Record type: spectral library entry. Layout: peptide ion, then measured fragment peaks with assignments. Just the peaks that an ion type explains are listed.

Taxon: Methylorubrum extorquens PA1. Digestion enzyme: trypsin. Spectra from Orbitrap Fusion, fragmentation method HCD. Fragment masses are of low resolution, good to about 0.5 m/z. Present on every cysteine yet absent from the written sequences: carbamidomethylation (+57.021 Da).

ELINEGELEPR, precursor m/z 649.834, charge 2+
700.52[999] "y6"
272.20[864] "y2"
943.58[694] "y8"
215.10[653] "a2"
243.13[568] "b2"
829.40[548] "y7"
944.59[375] "y8 13C"
514.26[358] "y4"
1056.55[310] "y9"
401.22[298] "y3"
643.48[259] "y5"
581.36[216] "b5-H2O"
701.42[146] "y6 13C"
175.16[123] "y1"
338.14[114] "b3-H2O"
Confidence: very high